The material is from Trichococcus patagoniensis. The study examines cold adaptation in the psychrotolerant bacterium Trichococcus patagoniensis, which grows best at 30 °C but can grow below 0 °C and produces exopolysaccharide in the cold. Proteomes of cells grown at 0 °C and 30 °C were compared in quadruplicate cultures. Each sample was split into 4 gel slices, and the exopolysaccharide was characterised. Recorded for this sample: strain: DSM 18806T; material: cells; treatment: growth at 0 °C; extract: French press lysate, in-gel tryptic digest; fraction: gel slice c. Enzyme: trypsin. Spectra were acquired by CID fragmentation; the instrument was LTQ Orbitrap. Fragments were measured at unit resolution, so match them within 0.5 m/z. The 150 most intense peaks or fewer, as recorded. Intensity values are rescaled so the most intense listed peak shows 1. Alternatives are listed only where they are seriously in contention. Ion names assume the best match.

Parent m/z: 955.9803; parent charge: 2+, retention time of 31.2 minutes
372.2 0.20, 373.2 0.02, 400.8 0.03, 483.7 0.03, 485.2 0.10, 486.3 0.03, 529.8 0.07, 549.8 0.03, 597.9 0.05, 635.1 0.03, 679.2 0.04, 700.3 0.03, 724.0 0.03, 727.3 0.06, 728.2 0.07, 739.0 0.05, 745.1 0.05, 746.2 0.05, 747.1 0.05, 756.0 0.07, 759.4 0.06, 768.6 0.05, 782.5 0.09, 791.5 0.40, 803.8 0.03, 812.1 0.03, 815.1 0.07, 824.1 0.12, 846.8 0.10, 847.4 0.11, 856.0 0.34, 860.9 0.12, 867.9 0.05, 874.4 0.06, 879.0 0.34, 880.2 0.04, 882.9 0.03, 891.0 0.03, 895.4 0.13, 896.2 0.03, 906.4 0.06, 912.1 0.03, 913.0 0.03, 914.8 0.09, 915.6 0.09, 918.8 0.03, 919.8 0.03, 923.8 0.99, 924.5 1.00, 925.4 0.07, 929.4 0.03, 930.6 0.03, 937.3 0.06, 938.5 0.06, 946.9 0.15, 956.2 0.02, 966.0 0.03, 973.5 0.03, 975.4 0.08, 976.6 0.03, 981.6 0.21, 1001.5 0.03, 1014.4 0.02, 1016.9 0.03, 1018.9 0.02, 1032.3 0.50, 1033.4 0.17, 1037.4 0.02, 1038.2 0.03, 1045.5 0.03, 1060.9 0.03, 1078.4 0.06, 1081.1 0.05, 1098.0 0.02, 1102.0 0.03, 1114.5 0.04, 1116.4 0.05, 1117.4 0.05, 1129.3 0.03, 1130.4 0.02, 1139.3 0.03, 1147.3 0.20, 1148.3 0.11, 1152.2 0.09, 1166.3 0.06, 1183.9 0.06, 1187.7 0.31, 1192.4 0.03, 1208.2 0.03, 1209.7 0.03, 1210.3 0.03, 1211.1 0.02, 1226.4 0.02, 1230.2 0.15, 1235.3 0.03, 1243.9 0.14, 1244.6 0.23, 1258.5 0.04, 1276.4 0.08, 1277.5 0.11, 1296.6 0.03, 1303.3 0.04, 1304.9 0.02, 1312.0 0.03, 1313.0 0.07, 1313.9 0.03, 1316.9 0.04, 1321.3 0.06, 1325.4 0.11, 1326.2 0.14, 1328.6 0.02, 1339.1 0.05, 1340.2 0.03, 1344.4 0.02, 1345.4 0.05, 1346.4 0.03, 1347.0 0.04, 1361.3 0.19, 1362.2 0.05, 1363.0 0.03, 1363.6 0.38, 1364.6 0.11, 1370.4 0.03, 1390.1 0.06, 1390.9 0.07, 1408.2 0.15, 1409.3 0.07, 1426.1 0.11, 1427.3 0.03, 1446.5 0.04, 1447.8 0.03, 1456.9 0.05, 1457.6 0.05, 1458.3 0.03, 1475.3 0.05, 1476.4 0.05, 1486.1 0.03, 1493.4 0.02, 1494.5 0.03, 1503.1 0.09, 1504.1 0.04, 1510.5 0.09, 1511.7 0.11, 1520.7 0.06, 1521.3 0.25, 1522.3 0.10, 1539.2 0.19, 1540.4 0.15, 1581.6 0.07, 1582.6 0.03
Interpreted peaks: 372.2 = y(3) +PKK, 485.2 = y(4) +L, 727.3 = y(6) +EL, 975.4 = y(8) +TF, 1032.3 = y(9) +G, 1147.3 = y(10) +D, 1276.4 = y(11) +E, 1363.6 = y(12) +S, 1510.5 = y(13) +M(+15.99), 1581.6 = y(14) +A, 791.5 = y(14)^2, 856.0 = y(15)^2 +E, 400.8 = b(4), 635.1 = b(6) +M(+15.99)S, 879.0 = b(8) +ED, 1426.1 = b(13), 1539.2 = b(14) +L, 1014.4 = y(9)-H2O, 1129.3 = y(10)-H2O, 1258.5 = y(11)-H2O, 1345.4 = y(12)-H2O, 846.8 = y(15)-H2O^2, 529.8 = b(5)-H2O, 1521.3 = b(14)-H2O, 946.9 = parent-H2O^2, 373.2 = y(3) M+1, 486.3 = y(4) M+1, 1033.4 = y(9) M+1, 1148.3 = y(10) M+1, 1364.6 = y(12) M+1, 1427.3 = b(13) M+1, 1511.7 = y(13) M+1, 1522.3 = b(14)-H2O M+1, 1540.4 = b(14) M+1, 1582.6 = y(14) M+1
Best candidate: SIEAM(+15.99)SEDGTFELLPKK
Assignment confidence: firm, 99%
Modifications: oxidation on M5; Monoisotopic mass: 1909.9343 Da; Precursor mass error: +6.1 ppm; Matched intensity: 36%; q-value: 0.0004; From protein: Small ribosomal subunit protein uS2 (rpsB, A0A2T5IKB4); Location: 116-132; Protein's organism: Trichococcus patagoniensis; Residues the ladder does not order: S1-I2, T10-F11, E12-L13, P15-K17